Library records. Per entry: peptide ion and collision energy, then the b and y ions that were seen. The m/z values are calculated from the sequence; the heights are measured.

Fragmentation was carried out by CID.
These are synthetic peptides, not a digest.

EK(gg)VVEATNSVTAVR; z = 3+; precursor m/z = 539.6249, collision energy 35
175.119, 40 "y1"
273.174, 30 "y5++"
274.187, 70 "y2"
285.666, 20 "b4++"
316.690, 20 "y6++"
345.224, 250 "y3"
372.188, 20 "b2"
373.711, 130 "y7++"
385.706, 20 "b6++"
424.235, 70 "y8++"
436.230, 120 "b7++"
446.272, 1000 "y4"
459.754, 50 "y9++"
471.256, 130 "b3"
493.251, 90 "b8++"
524.275, 100 "y10++"
545.341, 160 "y5"
570.325, 100 "b4"
573.809, 50 "y11++"
586.301, 330 "b10++"
623.344, 70 "y12++"
632.373, 230 "y6"
636.825, 270 "b11++"
672.344, 90 "b12++"
699.367, 60 "b5"
721.878, 100 "b13++"
744.412, 30 "y13++"
746.416, 140 "y7"
770.404, 60 "b6"
847.463, 20 "y8"
871.452, 50 "b7"
985.495, 20 "b8"

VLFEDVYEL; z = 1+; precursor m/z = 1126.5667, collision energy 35
424.208, 10 "y3"
489.271, 60 "b4"
523.276, 10 "y4"
604.298, 200 "b5"
638.303, 20 "y5"
703.366, 450 "b6"
767.346, 160 "y6"
866.429, 660 "b7"
914.414, 80 "y7"
995.472, 1000 "b8"

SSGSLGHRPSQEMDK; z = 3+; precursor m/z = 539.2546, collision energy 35
175.071, 30 "b2"
319.125, 20 "b4"
391.699, 50 "b8++"
393.180, 30 "y3"
417.687, 30 "y7++"
432.209, 20 "b5"
495.737, 60 "y8++"
522.223, 160 "y4"
564.267, 110 "y9++"
592.777, 510 "y10++"
612.292, 50 "b12++"
626.289, 20 "b7"
649.320, 210 "y11++"
650.281, 30 "y5"
677.812, 30 "b13++"
692.836, 140 "y12++"
721.346, 1000 "y13++"
735.326, 270 "b14++"
764.862, 140 "y14++"
782.390, 20 "b8"
834.366, 50 "y7"

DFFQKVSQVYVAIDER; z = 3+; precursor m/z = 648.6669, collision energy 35
263.103, 70 "b2"
302.158, 10 "y5++"
304.162, 90 "y2"
333.666, 20 "b5++"
351.693, 60 "y6++"
383.200, 10 "b6++"
410.171, 30 "b3"
419.188, 310 "y3"
426.716, 20 "b7++"
433.224, 150 "y7++"
482.759, 70 "y8++"
490.745, 60 "b8++"
532.273, 680 "y4"
538.230, 80 "b4"
540.280, 390 "b9++"
546.788, 80 "y9++"
590.304, 70 "y10++"
603.310, 1000 "y5"
621.811, 510 "b10++"
639.838, 370 "y11++"
666.325, 100 "b5"
671.346, 800 "b11++"
702.378, 550 "y6"
703.886, 280 "y12++"
706.864, 930 "b12++"
763.406, 430 "b13++"
765.393, 60 "b6"
767.915, 110 "y13++"
820.920, 60 "b14++"
841.449, 320 "y14++"
852.425, 70 "b7"
865.441, 310 "y7"
885.441, 60 "b15++"
914.983, 20 "y15++"
964.510, 90 "y8"
980.484, 90 "b8"
1079.552, 160 "b9"
1092.568, 10 "y9"
1242.615, 60 "b10"

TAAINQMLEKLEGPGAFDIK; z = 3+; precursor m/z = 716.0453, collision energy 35
244.129, 60 "b3"
260.197, 80 "y2"
357.213, 60 "b4"
374.205, 170 "y7++"
375.224, 30 "y3"
402.716, 100 "y8++"
467.237, 20 "y9++"
471.256, 30 "b5"
522.292, 80 "y4"
523.779, 40 "y10++"
550.792, 180 "b10++"
587.827, 80 "y11++"
593.329, 250 "y5"
599.315, 70 "b6"
607.334, 280 "b11++"
650.351, 70 "y6"
652.348, 140 "y12++"
671.855, 730 "b12++"
700.366, 580 "b13++"
708.890, 30 "y13++"
730.355, 40 "b7"
747.404, 570 "y7"
748.893, 250 "b14++"
774.411, 110 "y14++"
777.403, 30 "b15++"
804.425, 920 "y8"
812.922, 90 "b16++"
838.440, 90 "y15++"
843.439, 60 "b8"
886.456, 90 "b17++"
895.461, 710 "y16++"
933.468, 370 "y9"
943.969, 140 "b18++"
952.003, 410 "y17++"
972.482, 180 "b9"
987.522, 1000 "y18++"
1000.512, 100 "b19++"
1023.040, 10 "y19++"
1046.552, 50 "y10"
1100.577, 70 "b10"
1213.661, 30 "b11"
1342.703, 60 "b12"
1399.725, 60 "b13"

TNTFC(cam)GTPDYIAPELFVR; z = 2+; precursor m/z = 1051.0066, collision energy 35
421.256, 50 "y3"
534.340, 60 "y4"
624.245, 20 "b5"
660.353, 10 "y11++"
663.382, 50 "y5"
681.266, 10 "b6"
760.435, 760 "y6"
782.314, 90 "b7"
819.403, 20 "y14++"
831.472, 610 "y7"
892.937, 40 "y15++"
943.461, 40 "y16++"
944.556, 130 "y8"
994.393, 40 "b9"
1107.620, 90 "y9"
1157.457, 40 "b10"
1222.647, 20 "y10"
1270.541, 130 "b11"
1319.699, 1000 "y11"
1341.578, 180 "b12"
1420.747, 50 "y12"
1477.769, 130 "y13"
1567.673, 10 "b14"
1637.799, 70 "y14"
1680.757, 30 "b15"
1827.826, 20 "b16"
1926.894, 20 "b17"

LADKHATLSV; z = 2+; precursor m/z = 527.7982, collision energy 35
185.128, 100 "b2"
205.118, 270 "y2"
283.158, 20 "b5++"
300.155, 100 "b3"
314.177, 20 "y6++"
318.202, 60 "y3"
318.677, 10 "b6++"
369.201, 80 "b7++"
378.224, 50 "y7++"
419.250, 80 "y4"
425.743, 520 "b8++"
428.250, 90 "b4"
435.738, 270 "y8++"
469.259, 1000 "b9++"
471.256, 270 "y9++"
490.287, 50 "y5"
565.309, 30 "b5"
627.346, 70 "y6"
636.346, 200 "b6"
737.394, 230 "b7"
755.441, 90 "y7"
850.478, 420 "b8"
870.468, 150 "y8"
937.510, 40 "b9"
941.505, 30 "y9"

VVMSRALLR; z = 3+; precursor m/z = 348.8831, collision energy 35
199.144, 90 "b2"
358.232, 30 "y6++"
423.753, 1000 "y7++"
473.287, 140 "y8++"

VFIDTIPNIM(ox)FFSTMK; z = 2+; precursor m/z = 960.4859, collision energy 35
360.228, 10 "b3"
466.233, 40 "y4"
475.255, 40 "b4"
576.303, 90 "b5"
613.301, 20 "y5"
616.296, 40 "y10++"
672.838, 60 "y11++"
689.387, 210 "b6"
760.370, 30 "y6"
780.875, 10 "y13++"
786.440, 20 "b7"
837.417, 30 "y14++"
900.483, 20 "b8"
907.405, 50 "y7"
910.952, 60 "y15++"
1134.532, 30 "y9"
1231.585, 1000 "y10"
1344.669, 60 "y11"
1445.717, 20 "y12"
1454.739, 10 "b12"
1560.744, 30 "y13"

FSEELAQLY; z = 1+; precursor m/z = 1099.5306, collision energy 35
423.224, 20 "y3"
493.193, 20 "b4"
494.261, 20 "y4"
606.277, 60 "b5"
607.345, 20 "y5"
677.314, 120 "b6"
736.388, 30 "y6"
805.373, 300 "b7"
865.430, 20 "y7"
918.457, 1000 "b8"

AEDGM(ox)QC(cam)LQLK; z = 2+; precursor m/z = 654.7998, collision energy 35
201.087, 150 "b2"
260.197, 283 "y2"
316.114, 233 "b3"
373.135, 50 "b4"
388.255, 417 "y3"
395.218, 17 "y6++"
468.736, 67 "y7++"
497.246, 117 "y8++"
501.340, 350 "y4"
520.171, 167 "b5"
554.760, 1000 "y9++"
619.281, 233 "y10++"
648.229, 50 "b6"
661.370, 317 "y5"
789.429, 517 "y6"
808.260, 150 "b7"
921.344, 283 "b8"
936.464, 133 "y7"
993.486, 350 "y8"
1049.403, 383 "b9"
1108.513, 517 "y9"
1162.487, 417 "b10"

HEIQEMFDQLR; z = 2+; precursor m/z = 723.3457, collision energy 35
267.109, 270 "b2"
288.203, 20 "y2"
380.193, 100 "b3"
416.262, 220 "y3"
508.251, 80 "b4"
531.289, 110 "y4"
636.290, 10 "b10++"
637.294, 120 "b5"
678.357, 190 "y5"
768.334, 80 "b6"
809.397, 250 "y6"
915.403, 70 "b7"
938.440, 260 "y7"
1030.430, 230 "b8"
1066.499, 420 "y8"
1158.488, 50 "b9"
1179.583, 1000 "y9"
1271.573, 40 "b10"
1308.625, 250 "y10"